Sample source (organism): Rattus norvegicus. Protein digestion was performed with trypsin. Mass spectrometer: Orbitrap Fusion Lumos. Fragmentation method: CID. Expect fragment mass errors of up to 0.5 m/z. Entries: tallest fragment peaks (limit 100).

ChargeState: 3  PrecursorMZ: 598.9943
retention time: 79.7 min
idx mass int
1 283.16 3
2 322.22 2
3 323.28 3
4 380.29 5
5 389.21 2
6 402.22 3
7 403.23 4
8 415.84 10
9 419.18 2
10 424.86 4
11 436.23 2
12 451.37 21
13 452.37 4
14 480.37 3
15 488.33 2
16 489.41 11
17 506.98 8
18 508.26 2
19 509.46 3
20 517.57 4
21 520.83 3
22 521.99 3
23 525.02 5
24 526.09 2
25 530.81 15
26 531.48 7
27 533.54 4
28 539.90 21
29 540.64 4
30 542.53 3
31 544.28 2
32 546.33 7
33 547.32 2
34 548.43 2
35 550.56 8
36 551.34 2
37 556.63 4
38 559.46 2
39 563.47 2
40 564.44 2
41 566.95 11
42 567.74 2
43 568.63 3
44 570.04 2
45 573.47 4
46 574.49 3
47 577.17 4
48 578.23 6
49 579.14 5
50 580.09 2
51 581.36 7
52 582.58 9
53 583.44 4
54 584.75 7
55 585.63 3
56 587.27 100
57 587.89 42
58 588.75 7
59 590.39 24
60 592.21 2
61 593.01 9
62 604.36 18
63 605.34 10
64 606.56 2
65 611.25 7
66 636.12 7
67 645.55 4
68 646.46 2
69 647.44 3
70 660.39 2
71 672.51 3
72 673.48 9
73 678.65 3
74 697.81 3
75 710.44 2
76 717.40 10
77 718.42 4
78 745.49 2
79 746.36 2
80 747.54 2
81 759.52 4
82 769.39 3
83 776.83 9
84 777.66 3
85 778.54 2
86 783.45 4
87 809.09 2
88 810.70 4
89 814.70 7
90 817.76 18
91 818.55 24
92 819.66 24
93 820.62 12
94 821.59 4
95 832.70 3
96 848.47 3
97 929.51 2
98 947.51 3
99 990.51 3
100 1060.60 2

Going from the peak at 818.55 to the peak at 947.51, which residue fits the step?
The residue mass of glutamate (E) is 129.04, which matches the gap of 128.96.

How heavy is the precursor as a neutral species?
With 1.00728 as the proton mass, (m/z − 1.00728) × 3 = 1793.961 Da.

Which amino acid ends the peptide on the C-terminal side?
R (arginine).

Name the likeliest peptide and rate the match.
(+304.21)-GLASGSAETLPANFR
Probability correct: 0.99

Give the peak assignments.
mz,ion
322.22,y2
415.84,b7-H2O++
436.23,y3
489.41,b8++
530.81,b9-H2O++
539.90,b9++
546.33,b3
547.32,b3 13C
587.27,b10-H2O++ or y5-NH3
593.01,p-H2O+++
604.36,y5
717.40,y6 or y14++
818.55,y7
848.47,b7
947.51,y8

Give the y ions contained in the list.
y2, y3, y5, y7 and y8.

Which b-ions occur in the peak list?
b3, b7, b8 and b9.